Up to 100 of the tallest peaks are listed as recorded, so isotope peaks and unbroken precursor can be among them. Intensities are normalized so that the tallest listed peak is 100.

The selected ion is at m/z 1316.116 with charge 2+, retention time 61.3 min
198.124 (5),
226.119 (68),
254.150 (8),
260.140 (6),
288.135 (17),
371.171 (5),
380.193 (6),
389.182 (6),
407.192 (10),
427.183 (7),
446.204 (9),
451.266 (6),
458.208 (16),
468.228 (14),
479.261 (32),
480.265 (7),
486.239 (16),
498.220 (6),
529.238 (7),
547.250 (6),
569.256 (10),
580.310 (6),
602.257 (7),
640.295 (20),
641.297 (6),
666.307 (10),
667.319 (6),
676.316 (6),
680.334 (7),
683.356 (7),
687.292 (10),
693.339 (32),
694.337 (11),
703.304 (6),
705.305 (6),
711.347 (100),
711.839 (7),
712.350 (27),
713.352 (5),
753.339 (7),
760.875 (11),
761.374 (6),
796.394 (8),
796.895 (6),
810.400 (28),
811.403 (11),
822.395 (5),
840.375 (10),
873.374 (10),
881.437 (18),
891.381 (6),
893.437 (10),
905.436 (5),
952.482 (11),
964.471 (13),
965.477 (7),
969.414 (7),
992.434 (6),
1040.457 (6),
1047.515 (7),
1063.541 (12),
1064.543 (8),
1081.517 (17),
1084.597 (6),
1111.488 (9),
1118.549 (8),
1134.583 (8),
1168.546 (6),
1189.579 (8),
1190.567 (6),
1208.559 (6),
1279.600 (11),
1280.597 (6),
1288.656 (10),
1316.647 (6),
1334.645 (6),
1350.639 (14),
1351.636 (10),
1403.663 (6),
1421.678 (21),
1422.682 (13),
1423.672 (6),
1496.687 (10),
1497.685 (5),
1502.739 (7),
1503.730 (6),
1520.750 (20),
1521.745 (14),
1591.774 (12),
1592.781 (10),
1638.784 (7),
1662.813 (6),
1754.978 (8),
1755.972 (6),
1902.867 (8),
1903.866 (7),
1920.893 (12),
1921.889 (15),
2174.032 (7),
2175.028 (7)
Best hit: MTPQPGVPAEEAAAAVAAESSTGTWTT
Confidence in the match: very strong
Other contenders: none in contention
Intensity explained: 52%
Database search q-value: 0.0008
Source protein: Ribulose bisphosphate carboxylase large chain (cbbL, P54205)
Protein's organism: Synechocystis sp.
Neutral mass: 2630.217 Da
Order taken from the database: M1-Q4, P5-V7, P8-A12, T22-T24, W25-T27
Peak identities:
254.150 → int PGV
380.193 → int PQPG
389.182 → y3-H2O
407.192 → y3
427.183 → int PAEE
446.204 → int TGTW
458.208 → b4
479.261 → int PQPGV
480.265 → int PQPGV iso1
498.220 → int PAEEA
547.250 → y5-H2O
569.256 → int PAEEAA
666.307 → y6
683.356 → a7
693.339 → b7-H2O
694.337 → b7-H2O iso1
711.347 → b7
712.350 → b7 iso1
713.352 → b7 iso2
753.339 → y7
840.375 → y8
969.414 → y9
1040.457 → y10
1111.488 → y11
1190.567 → b12-H2O
1208.559 → b12
1279.600 → b13
1280.597 → b13 iso1
1350.639 → b14
1351.636 → b14 iso1
1403.663 → b15-H2O
1421.678 → b15
1422.682 → b15 iso1
1502.739 → b16-H2O
1503.730 → b16-H2O iso1
1520.750 → b16
1521.745 → b16 iso1
1591.774 → b17
1592.781 → b17 iso1
1662.813 → b18
1902.867 → y20-H2O
1903.866 → y20-H2O iso1
1920.893 → y20
1921.889 → y20 iso1
2174.032 → y23
2175.028 → y23 iso1

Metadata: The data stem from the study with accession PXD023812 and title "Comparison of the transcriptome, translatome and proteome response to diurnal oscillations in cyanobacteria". Species of origin: Synechocystis sp. PCC 6803 substr. GT-I. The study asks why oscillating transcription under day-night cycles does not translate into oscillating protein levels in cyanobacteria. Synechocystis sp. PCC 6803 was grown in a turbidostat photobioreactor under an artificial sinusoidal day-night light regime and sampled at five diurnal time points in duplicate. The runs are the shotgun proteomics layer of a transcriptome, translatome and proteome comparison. Bead-beating lysis in 8 M urea/TEAB, DTT/CAA reduction-alkylation, Lys-C then trypsin digestion, C18 Sep-Pak cleanup; nanoLC on 50 cm C18 column, 90 min gradient, Q Exactive HF data-dependent Top 8 acquisition. Experimental condition: strain: PCC 6803 substrain GT-I; material: cells; medium: BG-11; setting: turbidostat photobioreactor, artificial day-night light regime, 7% CO2. The digesting enzyme was trypsin. Spectra were acquired by HCD fragmentation; the instrument was Q Exactive HF.